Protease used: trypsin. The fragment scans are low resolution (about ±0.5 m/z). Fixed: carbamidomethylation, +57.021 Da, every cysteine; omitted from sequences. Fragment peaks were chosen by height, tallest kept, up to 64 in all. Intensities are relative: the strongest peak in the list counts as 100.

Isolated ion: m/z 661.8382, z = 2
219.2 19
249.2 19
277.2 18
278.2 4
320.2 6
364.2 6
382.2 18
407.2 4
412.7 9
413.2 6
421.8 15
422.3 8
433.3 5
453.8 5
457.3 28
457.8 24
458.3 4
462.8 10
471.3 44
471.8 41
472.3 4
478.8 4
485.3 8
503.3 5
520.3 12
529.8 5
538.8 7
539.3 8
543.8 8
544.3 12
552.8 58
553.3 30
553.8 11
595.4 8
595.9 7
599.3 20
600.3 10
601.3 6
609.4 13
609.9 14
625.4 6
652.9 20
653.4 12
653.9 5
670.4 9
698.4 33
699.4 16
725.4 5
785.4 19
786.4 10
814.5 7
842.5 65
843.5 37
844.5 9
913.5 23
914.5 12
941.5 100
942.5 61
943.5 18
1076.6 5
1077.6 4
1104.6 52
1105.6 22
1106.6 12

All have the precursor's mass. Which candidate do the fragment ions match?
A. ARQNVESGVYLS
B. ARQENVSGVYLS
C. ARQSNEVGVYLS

Option B: ARQENVSGVYLS.

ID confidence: 0.99
Interpreted peaks:
219.2: y2
364.2: y3-H2O
382.2: y3
421.8: b8++
457.3: a4
471.3: b9++
485.3: b4
520.3: y5-H2O
552.8: b10++
599.3: b5
600.3: b5 13C
609.4: b11++
625.4: y6
652.9: precursor-H2O++
670.4: a6
698.4: b6
699.4: b6 13C
785.4: b7
786.4: b7 13C
814.5: a8
842.5: b8
843.5: b8 13C
913.5: a9
941.5: b9
942.5: b9 13C
1076.6: a10
1104.6: b10
1105.6: b10 13C